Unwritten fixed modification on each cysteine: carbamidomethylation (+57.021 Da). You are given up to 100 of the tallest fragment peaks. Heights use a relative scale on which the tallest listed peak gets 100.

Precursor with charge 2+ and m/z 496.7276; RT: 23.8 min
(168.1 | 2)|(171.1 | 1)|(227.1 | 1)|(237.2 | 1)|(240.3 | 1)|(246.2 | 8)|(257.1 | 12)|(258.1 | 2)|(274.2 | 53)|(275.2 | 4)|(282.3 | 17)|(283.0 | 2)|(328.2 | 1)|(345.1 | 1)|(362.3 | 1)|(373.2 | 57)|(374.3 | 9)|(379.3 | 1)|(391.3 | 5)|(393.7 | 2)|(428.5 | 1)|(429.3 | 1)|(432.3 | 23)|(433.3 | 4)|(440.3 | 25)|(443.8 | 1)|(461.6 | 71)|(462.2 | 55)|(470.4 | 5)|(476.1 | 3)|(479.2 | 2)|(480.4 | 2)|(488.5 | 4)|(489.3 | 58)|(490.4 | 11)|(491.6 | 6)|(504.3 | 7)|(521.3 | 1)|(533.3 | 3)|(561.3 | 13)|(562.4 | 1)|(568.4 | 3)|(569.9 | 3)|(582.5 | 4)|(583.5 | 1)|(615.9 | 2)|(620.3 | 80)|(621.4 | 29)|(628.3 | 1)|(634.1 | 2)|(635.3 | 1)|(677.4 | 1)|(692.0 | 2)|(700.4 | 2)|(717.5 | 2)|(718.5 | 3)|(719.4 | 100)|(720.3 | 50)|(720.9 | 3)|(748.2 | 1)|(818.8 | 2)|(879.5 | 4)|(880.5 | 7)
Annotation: y3 = 432.3, y4 = 489.3, y5 = 620.3, y6 = 719.4, y7 = 879.5, y7²⁺ = 440.3, b2 = 274.2, b3 = 373.2, b4 = 504.3, b5 = 561.3, b2-NH3 = 257.1, a2 = 246.2, a5 = 533.3, b3+i = 374.3, y3+i = 433.3, y4+i = 490.4, b5+i = 562.4, y5+i = 621.4, y6+i = 720.3
Assignment: ICVMGPCR (prob. 0.99)
Intensity explained: 70%
Bond coverage: 5 of 7
Observed mass: 991.441 Da
Residues the ladder does not order: P6-R8

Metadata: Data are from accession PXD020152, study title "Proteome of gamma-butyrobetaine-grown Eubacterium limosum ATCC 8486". The sample was sourced from Eubacterium limosum. Protease used: trypsin. The data come from Orbitrap Fusion. Fragments were measured at unit resolution, so match them within 0.5 m/z.